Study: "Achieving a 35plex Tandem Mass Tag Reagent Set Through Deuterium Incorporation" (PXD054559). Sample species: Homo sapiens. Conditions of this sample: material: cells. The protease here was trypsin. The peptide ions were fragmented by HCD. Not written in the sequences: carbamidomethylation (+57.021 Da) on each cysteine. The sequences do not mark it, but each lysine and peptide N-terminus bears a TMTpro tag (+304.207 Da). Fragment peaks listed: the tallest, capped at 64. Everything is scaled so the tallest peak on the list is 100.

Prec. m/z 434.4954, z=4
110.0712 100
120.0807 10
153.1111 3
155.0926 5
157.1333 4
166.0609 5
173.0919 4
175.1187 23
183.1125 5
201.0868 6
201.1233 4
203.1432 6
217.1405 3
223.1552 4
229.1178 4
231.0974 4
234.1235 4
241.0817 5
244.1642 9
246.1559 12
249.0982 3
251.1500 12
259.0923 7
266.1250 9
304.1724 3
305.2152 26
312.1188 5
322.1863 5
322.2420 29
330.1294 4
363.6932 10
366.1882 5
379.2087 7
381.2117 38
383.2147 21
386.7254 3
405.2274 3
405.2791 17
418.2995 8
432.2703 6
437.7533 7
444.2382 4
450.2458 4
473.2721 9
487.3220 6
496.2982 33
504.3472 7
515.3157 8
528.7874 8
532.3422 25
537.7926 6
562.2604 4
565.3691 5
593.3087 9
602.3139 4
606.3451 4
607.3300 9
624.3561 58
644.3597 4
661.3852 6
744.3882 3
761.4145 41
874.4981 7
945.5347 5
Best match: QVEEALHQLHAR (near certain)
Mods: only the fixed ones
Formula: C69[13C]7H124N22[15N]2O22
Calculated mass: 1733.9498 Da
Explained intensity: 81%
Bonds covered: 10 of 11
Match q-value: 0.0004
Protein match: 26S proteasome non-ATPase regulatory subunit 9 (PSMD9, O00233)
Location: 92-103
Organism: Homo sapiens
Precursor neutral mass: 1733.952 Da
Residues the ladder does not order: Q1-V2
What each peak is:
110.0712 → Imm-H
173.0919 → int EA-CO
175.1187 → y1
201.0868 → int EA
201.1233 → int VE-CO
223.1552 → int LH-CO
229.1178 → int VE
231.0974 → int EE-CO
241.0817 → int EE-H2O
246.1559 → y2
251.1500 → int LH
259.0923 → int EE
266.1250 → int HQ
304.1724 → y5-NH3++
305.2152 → cleaved tag
312.1188 → int EEA-H2O
322.1863 → int ALH
330.1294 → int EEA
366.1882 → y3-NH3
379.2087 → int LHQ
381.2117 → y6++
383.2147 → y3
405.2791 → a1
437.7533 → y7++
450.2458 → int ALHQ
473.2721 → y8++
496.2982 → y4
504.3472 → a2
515.3157 → b2-NH3
528.7874 → y9-H2O++
532.3422 → b2
537.7926 → y9++
593.3087 → y10-H2O++
602.3139 → y10++
607.3300 → y5-NH3
624.3561 → y5
644.3597 → b3-NH3
661.3852 → b3
744.3882 → y6-NH3
761.4145 → y6
874.4981 → y7
945.5347 → y8